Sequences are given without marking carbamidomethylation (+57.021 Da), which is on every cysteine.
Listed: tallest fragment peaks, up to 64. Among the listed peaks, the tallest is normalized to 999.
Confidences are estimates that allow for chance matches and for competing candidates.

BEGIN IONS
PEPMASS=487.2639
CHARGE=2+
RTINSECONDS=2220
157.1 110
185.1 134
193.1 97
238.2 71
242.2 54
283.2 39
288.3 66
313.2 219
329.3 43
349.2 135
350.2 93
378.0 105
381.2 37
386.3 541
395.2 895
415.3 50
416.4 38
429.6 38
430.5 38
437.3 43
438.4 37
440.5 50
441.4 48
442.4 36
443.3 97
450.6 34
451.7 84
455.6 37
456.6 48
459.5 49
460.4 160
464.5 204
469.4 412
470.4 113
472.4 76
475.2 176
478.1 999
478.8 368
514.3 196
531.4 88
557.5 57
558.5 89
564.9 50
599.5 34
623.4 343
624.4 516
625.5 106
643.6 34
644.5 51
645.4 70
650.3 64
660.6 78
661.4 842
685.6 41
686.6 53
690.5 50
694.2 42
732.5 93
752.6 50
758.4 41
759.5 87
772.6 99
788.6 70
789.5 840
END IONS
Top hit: AIQFANSSK[Label:13C(6)15N(2)]
Confidence: very strong
Modified residues: a heavy SILAC label on K9
Formula: C36[13C]6H68N10[15N]2O14
Precursor error: +1.3 ppm
Cleavages seen: 6 of 8
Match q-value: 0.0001
Source protein: Serine protease HtrA-like (NWMN_1621, A0A0H3K902)
Organism: Staphylococcus aureus
Assignments: 478.1 prec-H2O++, 395.2 y7++, 661.4 y6+, 789.5 y7+, 313.2 b3+, 514.3 y5+, 460.4 b4+, 185.1 b2+, 443.3 y4+, 732.5 b7+, 531.4 b5+, 645.4 b6+, 242.2 y2+, 644.5 y6-NH3+, 329.3 y3+

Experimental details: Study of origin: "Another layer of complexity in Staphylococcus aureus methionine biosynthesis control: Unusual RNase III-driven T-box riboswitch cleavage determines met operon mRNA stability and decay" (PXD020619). Taxonomy: Staphylococcus aureus subsp. aureus str. Newman. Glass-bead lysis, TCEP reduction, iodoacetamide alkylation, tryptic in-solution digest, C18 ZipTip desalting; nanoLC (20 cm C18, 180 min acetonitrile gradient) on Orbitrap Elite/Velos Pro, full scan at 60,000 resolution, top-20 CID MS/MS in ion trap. The proteins had been digested by trypsin. Fragmented by CID. Fragments were measured at unit resolution, so match them within 0.5 m/z.